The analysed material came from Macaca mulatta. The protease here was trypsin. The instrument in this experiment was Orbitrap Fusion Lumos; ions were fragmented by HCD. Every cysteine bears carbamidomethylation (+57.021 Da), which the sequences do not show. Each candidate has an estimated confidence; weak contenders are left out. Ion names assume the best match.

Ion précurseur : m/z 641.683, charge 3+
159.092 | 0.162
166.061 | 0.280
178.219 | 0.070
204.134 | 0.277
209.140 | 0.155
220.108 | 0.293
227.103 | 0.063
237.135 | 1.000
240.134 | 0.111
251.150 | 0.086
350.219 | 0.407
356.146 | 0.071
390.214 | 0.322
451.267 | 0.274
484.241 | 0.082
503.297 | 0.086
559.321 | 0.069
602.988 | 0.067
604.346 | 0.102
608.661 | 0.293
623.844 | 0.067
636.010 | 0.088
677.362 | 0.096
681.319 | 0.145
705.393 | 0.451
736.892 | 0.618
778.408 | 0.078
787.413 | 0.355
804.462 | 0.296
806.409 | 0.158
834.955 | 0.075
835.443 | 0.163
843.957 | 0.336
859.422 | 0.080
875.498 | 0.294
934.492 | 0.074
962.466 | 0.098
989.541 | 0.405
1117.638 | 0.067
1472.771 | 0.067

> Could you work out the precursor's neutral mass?
1922.027 Da, the result of (m/z minus 1.00728) times 3.

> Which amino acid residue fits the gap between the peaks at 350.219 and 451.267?
Here the gap is 101.048, a match for threonine (T) with its residue mass of 101.048.

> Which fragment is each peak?
159.092 Imm-W | 204.134 y2 | 209.140 a2 | 227.103 internal PE | 237.135 b2 | 251.150 internal HL | 350.219 b3 | 356.146 internal PEE | 390.214 y3 | 451.267 b4 | 484.241 internal PEEK | 503.297 y4 | 559.321 y10(2+) | 604.346 y5 | 608.661 y16(3+) | 623.844 y11(2+) | 636.010 precursor-NH3(3+) | 677.362 b6 | 705.393 y6 | 736.892 y13(2+) | 778.408 y14-H2O(2+) | 787.413 y14(2+) | 804.462 y7 | 806.409 b7 | 834.955 y15-H2O(2+) | 835.443 y15-NH3(2+) | 843.957 y15(2+) | 875.498 y8 | 934.492 b8 | 989.541 y9 | 1117.638 y10 | 1472.771 y13

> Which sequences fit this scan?
VHLTPEEKNAVTTLWGK [99%]